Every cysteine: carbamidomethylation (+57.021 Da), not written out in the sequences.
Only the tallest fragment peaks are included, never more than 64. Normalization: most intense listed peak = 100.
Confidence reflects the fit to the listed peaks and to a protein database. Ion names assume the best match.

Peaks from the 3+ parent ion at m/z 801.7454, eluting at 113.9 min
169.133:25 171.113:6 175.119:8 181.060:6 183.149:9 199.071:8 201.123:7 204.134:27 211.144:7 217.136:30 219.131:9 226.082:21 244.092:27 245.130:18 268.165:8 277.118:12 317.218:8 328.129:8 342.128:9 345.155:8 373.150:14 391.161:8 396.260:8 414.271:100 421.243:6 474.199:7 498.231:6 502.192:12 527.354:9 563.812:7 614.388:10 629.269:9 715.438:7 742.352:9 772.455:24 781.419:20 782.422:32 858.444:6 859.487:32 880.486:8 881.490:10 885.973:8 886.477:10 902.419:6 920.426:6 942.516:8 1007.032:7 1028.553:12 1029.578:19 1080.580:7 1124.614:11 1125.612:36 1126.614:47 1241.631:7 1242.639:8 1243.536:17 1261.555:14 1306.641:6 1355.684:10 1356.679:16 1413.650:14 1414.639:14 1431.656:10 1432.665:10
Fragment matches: 204.13 [y2 +GK] | 317.22 [y3 +L] | 414.27 [y4 +P] | 527.35 [y5 +L] | 614.39 [y6 +S] | 715.44 [y7 +T] | 772.46 [y8 +G] | 859.49 [y9 +S] | 885.97 [y17++] | 942.52 [y18++ +I] | 1007.03 [y19++ +E] | 1080.58 [y20++ +F] | 244.09 [b2 +EN] | 391.16 [b3 +F] | 920.43 [b7] | 1261.56 [b10 +PED] | 1431.66 [b12 +IG] | 396.26 [y4-H2O] | 421.24 [y9-H2O++] | 226.08 [b2-H2O] | 373.15 [b3-H2O] | 502.19 [b4-H2O] | 902.42 [b7-H2O] | 1243.54 [b10-H2O] | 1413.65 [b12-H2O] | 1414.64 [b12-NH3] | 171.11 [int IG] | 183.15 [int LP-CO] | 201.12 [int LS] | 211.14 [int LP] | 217.14 [int IM-CO] | 245.13 [int IM] | 268.17 [int PLG] | 277.12 [int FE] | 342.13 [int PED] | 498.23 [int RPED] | 886.48 [y17++ isotope] | 1432.67 [b12 isotope]
First choice: ENFEIMRPEDIGLSGTSLPLGK [near certain, 99%]
PTMs: none
Elemental formula: C105H171N27O35S
Calculated monoisotopic mass: 2402.2152 Da
Protein's organism: Ruegeria pomeroyi
Precursor neutral mass: 2402.214 Da

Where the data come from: Organisms in this study: Alteromonas macleodii and Ruegeria pomeroyi DSS-3. Conditions of this sample: strain: DSS-3; material: cells; medium: acetate. For digestion, trypsin was used. Mass spectrometer: Orbitrap Fusion.